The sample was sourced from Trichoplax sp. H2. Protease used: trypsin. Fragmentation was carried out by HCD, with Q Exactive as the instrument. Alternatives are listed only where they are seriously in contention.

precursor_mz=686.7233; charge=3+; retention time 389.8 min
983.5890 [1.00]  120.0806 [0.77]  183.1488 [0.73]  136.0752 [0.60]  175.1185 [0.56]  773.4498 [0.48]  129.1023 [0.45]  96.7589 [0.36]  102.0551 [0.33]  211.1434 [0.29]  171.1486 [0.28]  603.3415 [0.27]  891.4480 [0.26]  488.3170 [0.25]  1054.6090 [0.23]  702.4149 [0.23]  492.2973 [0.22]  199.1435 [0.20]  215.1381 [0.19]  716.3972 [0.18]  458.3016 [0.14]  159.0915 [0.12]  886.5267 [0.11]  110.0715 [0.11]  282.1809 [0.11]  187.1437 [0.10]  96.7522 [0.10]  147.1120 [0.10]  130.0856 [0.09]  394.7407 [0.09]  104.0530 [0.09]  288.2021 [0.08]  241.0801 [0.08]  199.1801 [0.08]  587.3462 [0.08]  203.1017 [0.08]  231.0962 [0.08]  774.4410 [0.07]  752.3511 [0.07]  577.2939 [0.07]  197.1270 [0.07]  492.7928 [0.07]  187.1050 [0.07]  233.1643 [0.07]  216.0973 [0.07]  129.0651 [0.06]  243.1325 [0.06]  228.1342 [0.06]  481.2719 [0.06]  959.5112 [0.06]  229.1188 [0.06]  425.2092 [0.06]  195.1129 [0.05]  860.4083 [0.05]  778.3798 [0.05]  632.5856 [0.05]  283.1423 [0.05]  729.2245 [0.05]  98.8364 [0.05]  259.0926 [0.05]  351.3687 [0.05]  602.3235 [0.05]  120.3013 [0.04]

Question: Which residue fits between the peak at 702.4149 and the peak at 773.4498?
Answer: The gap comes to 71.0349. The residue that fits is alanine (A), residue mass 71.0371.

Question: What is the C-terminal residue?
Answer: Arginine (R)

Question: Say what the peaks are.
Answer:
| m/z | ion |
|---|---|
| 175.1185 | y1 |
| 288.2021 | y2 |
| 488.3170 | y4 |
| 603.3415 | y5 |
| 702.4149 | y6 |
| 773.4498 | y7 |
| 886.5267 | y8 |
| 983.5890 | y9 |
| 492.2973 | y9^2 |
| 1054.6090 | y10 |
| 199.1435 | b2 |
| 577.2939 | b5 |
| 778.3798 | b7 |
| 891.4480 | b8 |
| 171.1486 | a2 |
| 183.1488 | internal PI-28 |
| 211.1434 | internal PI |
| 216.0973 | internal SQ |
| 228.1342 | internal NL |
| 282.1809 | internal LAP |
| 136.0752 | imm Y |

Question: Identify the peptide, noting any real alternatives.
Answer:
1. VVSQYSNLLAPIAVDSILR (0.99)

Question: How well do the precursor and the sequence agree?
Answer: The theoretical m/z is 686.7246, which gives an error of -2.0 ppm.